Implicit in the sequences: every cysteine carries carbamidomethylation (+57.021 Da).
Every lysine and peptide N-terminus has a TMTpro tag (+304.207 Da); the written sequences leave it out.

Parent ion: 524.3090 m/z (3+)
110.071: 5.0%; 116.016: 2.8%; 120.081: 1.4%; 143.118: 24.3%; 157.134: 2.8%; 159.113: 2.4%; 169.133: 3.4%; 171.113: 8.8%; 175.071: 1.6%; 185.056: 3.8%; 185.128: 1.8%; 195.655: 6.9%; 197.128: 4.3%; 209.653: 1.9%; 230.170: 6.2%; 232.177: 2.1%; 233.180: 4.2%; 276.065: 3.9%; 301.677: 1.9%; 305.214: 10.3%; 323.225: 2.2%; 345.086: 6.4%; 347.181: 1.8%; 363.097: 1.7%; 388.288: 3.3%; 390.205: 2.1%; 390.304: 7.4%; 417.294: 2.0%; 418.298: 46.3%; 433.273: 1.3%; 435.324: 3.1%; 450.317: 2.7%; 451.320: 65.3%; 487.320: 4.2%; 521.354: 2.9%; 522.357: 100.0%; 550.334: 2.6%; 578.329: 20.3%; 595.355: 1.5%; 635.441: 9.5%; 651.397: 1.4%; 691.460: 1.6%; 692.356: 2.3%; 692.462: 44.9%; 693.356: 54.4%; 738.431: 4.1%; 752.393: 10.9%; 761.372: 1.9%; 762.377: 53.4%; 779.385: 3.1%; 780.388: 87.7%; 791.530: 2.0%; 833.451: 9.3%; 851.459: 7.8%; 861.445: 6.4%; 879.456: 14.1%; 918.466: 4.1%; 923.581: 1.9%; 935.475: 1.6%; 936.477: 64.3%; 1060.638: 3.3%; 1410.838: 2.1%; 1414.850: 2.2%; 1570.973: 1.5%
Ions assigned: 143.118 is GL-CO internal; 157.134 is LA-CO internal; 171.113 is GL internal; 185.128 is LA internal; 276.065 is CD internal; 305.214 is tag ion; 345.086 is CDS-H2O internal; 363.097 is CDS internal; 390.304 is a1; 418.298 is b1; 451.320 is y1; 522.357 is y2; 550.334 is a2; 578.329 is b2; 635.441 is y3; 692.462 is y4; 693.356 is b3; 752.393 is a4; 762.377 is b4-H2O; 780.388 is b4; 791.530 is y5; 851.459 is a5; 861.445 is b5-H2O; 879.456 is b5; 918.466 is b6-H2O; 936.477 is b6
Assignment: ICDSVGLAK, 0.99
Mods: only the fixed ones | Chemical formula: C56[13C]14H121N13[15N]4O20S | Theoretical neutral mass: 1569.9046 Da | Precursor error: +0.4 ppm | Bonds covered: 8 of 8 | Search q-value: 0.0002 | Source protein: Adaptor protein, phosphotyrosine interacting with PH domain and leucine zipper 1 (Appl1, A0ABK0M7T7) | Organism: Rattus norvegicus | Observed mass: 1569.905 Da | Order taken from the database: none

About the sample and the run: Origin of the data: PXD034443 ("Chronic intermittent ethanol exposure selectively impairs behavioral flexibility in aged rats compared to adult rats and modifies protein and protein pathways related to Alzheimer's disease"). Taxonomy: Rattus norvegicus. Protein digestion was performed with trypsin. The experiment used Q Exactive HF as its mass spectrometer.